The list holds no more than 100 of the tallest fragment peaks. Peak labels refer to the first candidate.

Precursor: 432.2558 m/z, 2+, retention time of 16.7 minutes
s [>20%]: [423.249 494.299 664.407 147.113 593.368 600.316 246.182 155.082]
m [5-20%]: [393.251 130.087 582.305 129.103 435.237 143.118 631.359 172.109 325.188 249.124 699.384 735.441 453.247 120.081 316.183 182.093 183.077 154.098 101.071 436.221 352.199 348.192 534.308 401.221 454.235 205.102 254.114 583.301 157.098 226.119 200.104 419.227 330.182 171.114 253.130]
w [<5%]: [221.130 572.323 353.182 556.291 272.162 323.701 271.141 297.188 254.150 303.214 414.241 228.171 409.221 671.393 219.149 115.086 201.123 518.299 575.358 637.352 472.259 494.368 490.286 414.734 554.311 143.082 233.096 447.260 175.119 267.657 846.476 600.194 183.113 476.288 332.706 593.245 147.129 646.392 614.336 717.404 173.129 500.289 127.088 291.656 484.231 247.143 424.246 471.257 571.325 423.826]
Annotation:
| m/z | ion |
|---|---|
| 147.113 | y1 |
| 246.182 | y2 |
| 393.251 | y3 |
| 494.299 | y4 |
| 593.368 | y5 |
| 297.188 | y5^2+ |
| 664.407 | y6 |
| 332.706 | y6^2+ |
| 735.441 | y7 |
| 200.104 | b2 |
| 271.141 | b3 |
| 471.257 | b5 |
| 129.103 | y1-H2O |
| 130.087 | y1-NH3 |
| 228.171 | y2-H2O |
| 476.288 | y4-H2O |
| 575.358 | y5-H2O |
| 646.392 | y6-H2O |
| 323.701 | y6-H2O^2+ |
| 182.093 | b2-H2O |
| 183.077 | b2-NH3 |
| 253.130 | b3-H2O |
| 254.114 | b3-NH3 |
| 352.199 | b4-H2O |
| 353.182 | b4-NH3 |
| 453.247 | b5-H2O |
| 454.235 | b5-NH3 |
| 600.316 | b6-H2O |
| 699.384 | b7-H2O |
| 101.071 | a1 |
| 172.109 | a2 |
| 423.249 | precursor-H2O^2+ |
| 115.086 | internal AA-CO |
| 143.082 | internal AA |
| 143.118 | internal AV-CO |
| 171.114 | internal AV |
| 173.129 | internal VT-CO |
| 183.113 | internal VT-H2O |
| 201.123 | internal VT |
| 219.149 | internal FV-CO |
| 221.130 | internal TF-CO |
| 247.143 | internal FV |
| 249.124 | internal TF |
| 254.150 | internal AVT-H2O |
| 272.162 | internal AVT |
| 330.182 | internal VTF-H2O |
| 348.192 | internal VTF |
| 447.260 | internal VTFV |
| 120.081 | immonium F |
Putative peptide: QAAVTFVK (confident)
Theoretical neutral mass: 862.4913 Da; Explained intensity: 75%; Bond coverage: 7 of 7; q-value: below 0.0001; From protein: ABC transporter, periplasmic substrate-binding protein (DVU_3162, Q725I7); Species: Nitratidesulfovibrio vulgaris

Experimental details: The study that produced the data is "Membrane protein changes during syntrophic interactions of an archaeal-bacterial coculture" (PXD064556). Species in the dataset: Nitratidesulfovibrio vulgaris str. Hildenborough and Methanococcus maripaludis S2. Peptides were produced with trypsin as the protease. MS2 spectra: HCD, acquired on Orbitrap Exploris 480.